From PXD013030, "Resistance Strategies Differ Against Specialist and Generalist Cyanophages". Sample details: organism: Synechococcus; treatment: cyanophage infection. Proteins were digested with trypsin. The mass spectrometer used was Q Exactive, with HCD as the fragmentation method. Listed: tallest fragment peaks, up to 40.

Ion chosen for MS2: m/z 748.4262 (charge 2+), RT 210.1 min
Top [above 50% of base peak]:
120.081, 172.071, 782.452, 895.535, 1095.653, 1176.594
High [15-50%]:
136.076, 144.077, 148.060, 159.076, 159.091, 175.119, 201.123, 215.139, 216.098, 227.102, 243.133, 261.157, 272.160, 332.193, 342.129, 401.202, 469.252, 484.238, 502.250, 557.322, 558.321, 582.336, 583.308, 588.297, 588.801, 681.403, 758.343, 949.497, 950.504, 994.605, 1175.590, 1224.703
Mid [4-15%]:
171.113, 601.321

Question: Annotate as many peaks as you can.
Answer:
m/z 895.535: y9
m/z 782.452: y8
m/z 1095.653: y11
m/z 583.308: b6-H2O
m/z 272.160: b3
m/z 994.605: y10
m/z 469.252: y5
m/z 243.133: internal LE
m/z 582.336: y6
m/z 681.403: y7
m/z 159.076: b2
m/z 201.123: internal TV
m/z 1224.703: y12
m/z 401.202: b4
m/z 215.139: internal LT
m/z 484.238: b5-H2O
m/z 332.193: y4
m/z 502.250: b5
m/z 261.157: y3
m/z 601.321: b6

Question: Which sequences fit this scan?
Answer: SALETVLTVLHAGGK - 0.99